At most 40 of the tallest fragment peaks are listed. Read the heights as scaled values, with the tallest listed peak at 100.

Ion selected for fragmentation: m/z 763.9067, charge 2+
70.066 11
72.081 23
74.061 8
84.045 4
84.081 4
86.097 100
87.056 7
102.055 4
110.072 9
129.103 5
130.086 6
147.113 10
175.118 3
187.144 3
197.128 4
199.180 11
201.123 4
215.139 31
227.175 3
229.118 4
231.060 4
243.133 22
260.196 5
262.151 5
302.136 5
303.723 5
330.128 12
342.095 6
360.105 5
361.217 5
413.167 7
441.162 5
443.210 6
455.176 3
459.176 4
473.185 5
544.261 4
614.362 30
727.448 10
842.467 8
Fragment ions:
86.097,imm. L/I
215.139,a(2)
614.362,y(6)
72.081,imm. V
243.133,b(2)
330.128,internal-N[+0.9840]DV
70.066,imm. P
727.448,y(7)
842.467,y(8)
443.210,internal-N[+0.9840]DVI
342.095,internal-EN[+0.9840]D-18
473.185,b(4)
361.217,y(3)
360.105,internal-EN[+0.9840]D
262.151,y(2)
231.060,internal-N[+0.9840]D
229.118,internal-ID
102.055,imm. E
84.045,imm. E-18
201.123,internal-ID-28
175.118,y(1)
455.176,b(4)-18
Best match: LEN[+0.9840]DVIDLPGVVSR - 0.95
Calculated mass: 1525.7988 Da | Bond coverage: 8 of 13 | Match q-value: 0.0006 | Observed mass: 1525.799 Da

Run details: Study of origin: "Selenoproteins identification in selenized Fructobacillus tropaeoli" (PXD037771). Organism: Fructobacillus tropaeoli. Recorded for this sample: strain: CRL 2034; material: cell-free extract; medium: MRSf; time: 24 h growth; extract: size-exclusion chromatography selenium peak fraction, trypsin digest. Peptides were produced with trypsin as the protease. How were the spectra acquired? On Q Exactive HF, using HCD.